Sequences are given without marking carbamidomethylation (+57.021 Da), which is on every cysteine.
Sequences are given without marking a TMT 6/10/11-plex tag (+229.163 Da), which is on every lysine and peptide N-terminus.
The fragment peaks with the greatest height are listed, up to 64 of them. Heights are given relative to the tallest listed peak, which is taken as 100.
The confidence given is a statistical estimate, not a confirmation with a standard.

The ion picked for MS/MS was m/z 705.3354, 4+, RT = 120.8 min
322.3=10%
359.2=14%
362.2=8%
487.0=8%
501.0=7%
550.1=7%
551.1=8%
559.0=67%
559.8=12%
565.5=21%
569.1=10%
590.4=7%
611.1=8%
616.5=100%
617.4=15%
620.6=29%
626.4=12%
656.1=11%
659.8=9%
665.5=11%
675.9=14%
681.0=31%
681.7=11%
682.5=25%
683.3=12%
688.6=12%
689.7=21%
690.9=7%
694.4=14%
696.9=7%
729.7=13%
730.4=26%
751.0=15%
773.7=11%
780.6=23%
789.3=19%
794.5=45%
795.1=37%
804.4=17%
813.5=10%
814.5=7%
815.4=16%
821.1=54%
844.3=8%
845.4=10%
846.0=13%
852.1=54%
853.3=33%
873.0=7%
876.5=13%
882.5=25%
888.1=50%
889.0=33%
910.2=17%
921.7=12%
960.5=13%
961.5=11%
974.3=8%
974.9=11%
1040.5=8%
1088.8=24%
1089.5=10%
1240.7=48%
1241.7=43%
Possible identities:
1) EQRPMEELSEEDRFMLCFSR | almost certain, 99%
Monoisotopic mass: 2817.3087 Da; Share of listed intensity explained: 48%; Bond coverage: 14 of 19; From protein: Formin-like protein 1 (FMNL1, O95466); Taxon: Homo sapiens; Stretches of unproven order: Q2-R3, P4-M5, C17-R20
Peak identities:
616.5 → y9²⁺
559.0 → y8²⁺
852.1 → b12²⁺
821.1 → y19³⁺
794.5 → b11²⁺
681.0 → y10²⁺
620.6 → b13³⁺
682.5 → y5
1088.8 → y17²⁺
565.5 → b7²⁺
789.3 → y12²⁺
910.2 → y14²⁺
751.0 → b16³⁺
359.2 → b1
960.5 → y7
626.4 → b3-NH3
665.5 → b9²⁺
974.9 → y15²⁺
322.3 → b3²⁺
813.5 → y6
569.1 → y4
845.4 → y13²⁺
551.1 → y4-H2O
501.0 → b6²⁺

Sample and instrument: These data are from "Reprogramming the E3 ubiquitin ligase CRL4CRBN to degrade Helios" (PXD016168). This one is from Homo sapiens. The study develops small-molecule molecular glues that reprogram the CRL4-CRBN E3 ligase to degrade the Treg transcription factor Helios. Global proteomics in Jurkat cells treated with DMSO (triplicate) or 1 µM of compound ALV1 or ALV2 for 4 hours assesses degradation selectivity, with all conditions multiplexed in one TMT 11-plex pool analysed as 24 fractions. Sample details: run type: fraction series; strain: Jurkat; material: cells; health: T-cell acute lymphoblastic leukemia cell line; time: 4 hours; tmt channels: vehicle (DMSO) x3, ALV1 1 µM, ALV2 1 µM; fraction: 3. Proteins were proteolysed with trypsin. Setup: Orbitrap Fusion Lumos, CID. MS2 resolution: low (0.5 m/z tolerance).